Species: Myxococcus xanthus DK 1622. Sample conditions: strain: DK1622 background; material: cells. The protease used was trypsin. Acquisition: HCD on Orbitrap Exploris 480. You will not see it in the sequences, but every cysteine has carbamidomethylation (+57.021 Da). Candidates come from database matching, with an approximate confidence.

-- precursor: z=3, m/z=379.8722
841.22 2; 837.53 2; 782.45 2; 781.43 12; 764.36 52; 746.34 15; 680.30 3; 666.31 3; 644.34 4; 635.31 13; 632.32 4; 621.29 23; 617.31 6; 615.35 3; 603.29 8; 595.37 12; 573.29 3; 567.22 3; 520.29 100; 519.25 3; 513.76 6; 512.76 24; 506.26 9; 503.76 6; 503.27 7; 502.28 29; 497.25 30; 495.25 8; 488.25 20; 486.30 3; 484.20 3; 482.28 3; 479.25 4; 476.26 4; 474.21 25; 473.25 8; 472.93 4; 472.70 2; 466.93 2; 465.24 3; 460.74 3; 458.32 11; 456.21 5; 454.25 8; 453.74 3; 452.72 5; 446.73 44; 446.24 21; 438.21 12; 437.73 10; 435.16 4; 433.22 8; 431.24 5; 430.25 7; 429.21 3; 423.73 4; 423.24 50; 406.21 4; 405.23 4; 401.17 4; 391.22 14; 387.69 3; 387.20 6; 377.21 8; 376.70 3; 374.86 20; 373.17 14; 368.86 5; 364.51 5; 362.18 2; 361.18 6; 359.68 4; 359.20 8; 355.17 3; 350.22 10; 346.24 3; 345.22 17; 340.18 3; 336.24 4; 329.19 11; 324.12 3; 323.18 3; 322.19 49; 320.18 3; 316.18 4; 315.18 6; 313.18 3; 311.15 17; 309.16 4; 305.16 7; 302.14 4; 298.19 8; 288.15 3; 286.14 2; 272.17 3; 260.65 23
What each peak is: 345.22: y3 +IGR; 458.32: y4 +I; 595.37: y5 +H; 298.19: y5++; 781.43: y7 +GE; 391.22: y7++; 512.76: y9++ +DQ; 680.30: b6; 453.74: b8++ +II; 446.24: y8-H2O++; 446.73: y8-NH3++; 503.76: y9-H2O++
Sequence: LDQGEHIIGR
Confidence: secure, 99%
Elemental formula: C48H80N16O16 | Explained intensity: 18% | Backbone bonds with an ion: 6 of 9 | Source protein: histidine kinase (MXAN_0931, Q1DDT1) | Location: 66-75 | Taxon: Myxococcus xanthus | Neutral mass: 1136.595 Da | Order not fixed by the main ion series: D2-Q3, G4-E5, G9-R10
Probably co-isolated: FTKEDPTFR, charge 3, m/z 380.86; its peaks: 322.19: y2; 423.24: y3; 506.26: b4; 520.29: y4; 621.29: b5; 635.31: y5; 764.36: y6